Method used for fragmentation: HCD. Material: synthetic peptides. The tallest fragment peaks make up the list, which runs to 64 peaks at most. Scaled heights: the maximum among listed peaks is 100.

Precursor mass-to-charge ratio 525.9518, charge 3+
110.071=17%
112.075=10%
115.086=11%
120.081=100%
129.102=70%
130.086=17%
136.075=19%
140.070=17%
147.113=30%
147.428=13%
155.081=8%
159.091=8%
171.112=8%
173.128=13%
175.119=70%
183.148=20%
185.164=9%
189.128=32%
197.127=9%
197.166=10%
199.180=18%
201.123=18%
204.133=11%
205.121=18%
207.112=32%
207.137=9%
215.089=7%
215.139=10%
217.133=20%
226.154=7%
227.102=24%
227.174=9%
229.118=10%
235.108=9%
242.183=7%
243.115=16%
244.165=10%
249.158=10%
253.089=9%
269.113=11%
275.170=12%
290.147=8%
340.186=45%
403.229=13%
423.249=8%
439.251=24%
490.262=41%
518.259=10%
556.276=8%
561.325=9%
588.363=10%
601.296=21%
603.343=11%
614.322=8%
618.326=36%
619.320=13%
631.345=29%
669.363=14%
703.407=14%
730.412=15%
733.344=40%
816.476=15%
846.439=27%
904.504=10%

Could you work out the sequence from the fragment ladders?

A precursor at m/z 525.9518 with charge 3+ means a neutral mass of 1574.834 Da.

y fragments, read from the C-terminus, starting with one water and one proton (19.018):
y1 175.119: +156.101 = R
y2 290.147: +115.028 = D
y3 403.229: +113.082 = L/I
y4 490.262: +87.033 = S
y5 618.326: +128.064 = Q
y6 733.344: +115.018 = D
y7 846.439: +113.095 = L/I
What remains between the final y ion and the whole peptide (MH+)? 729.40 = an unresolved gap

b series, N-terminal end first, starting from the mass of a proton (1.007):
b? 518.259: +517.252 = an unresolved gap
b? 631.345: +113.086 = L/I
b? 730.412: +99.067 = V

Together the steps give <517.252>LVLDQSLDR, with each open stretch written as its mass. L = Leu or Ile.

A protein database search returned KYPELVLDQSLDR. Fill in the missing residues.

517.252: KYPE, 517.254 by calculation
The whole peptide comes to 1574.830 Da, against 1574.834 measured.

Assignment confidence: 99%
Identified fragments:
imm(Y): 136.075
y1: 175.119
y2: 290.147
int(PEL): 340.186
y3: 403.229
y4: 490.262
b4: 518.259
y5-NH3: 601.296
b5-NH3: 614.322
y5: 618.326
b5: 631.345
b6: 730.412
y6: 733.344
y7: 846.439